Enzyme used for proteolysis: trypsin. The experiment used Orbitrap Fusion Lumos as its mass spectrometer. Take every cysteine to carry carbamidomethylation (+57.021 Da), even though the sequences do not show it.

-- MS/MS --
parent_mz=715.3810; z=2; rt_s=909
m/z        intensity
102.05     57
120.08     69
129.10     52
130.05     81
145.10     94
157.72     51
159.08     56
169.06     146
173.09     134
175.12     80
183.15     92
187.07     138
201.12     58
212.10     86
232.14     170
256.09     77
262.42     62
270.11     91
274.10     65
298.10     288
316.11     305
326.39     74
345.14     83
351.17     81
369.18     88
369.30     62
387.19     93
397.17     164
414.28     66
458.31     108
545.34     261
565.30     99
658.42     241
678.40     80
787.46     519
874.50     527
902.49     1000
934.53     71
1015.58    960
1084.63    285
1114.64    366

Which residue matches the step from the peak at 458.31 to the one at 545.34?
Gap: 87.03 | Match: serine (S) | Residue mass: 87.03

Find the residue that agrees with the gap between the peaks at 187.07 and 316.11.
The gap equals 129.04 and corresponds to glutamate (E), which has a residue mass of 129.04.

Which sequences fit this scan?
#1 EGEVLDELSLLGR | 99%

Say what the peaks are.
a1: 102.05
a2: 159.08
b2-H2O: 169.06
y1: 175.12
b2: 187.07
int(LS): 201.12
y2: 232.14
b3-H2O: 298.10
b3: 316.11
b4-H2O: 397.17
y4: 458.31
y5: 545.34
y6: 658.42
y7: 787.46
y8: 902.49
y9: 1015.58
y10: 1114.64

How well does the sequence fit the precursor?
Against the calculated m/z of 715.3803, the error is +1.0 ppm.

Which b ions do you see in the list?
b2 and b3.

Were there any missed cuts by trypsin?
None.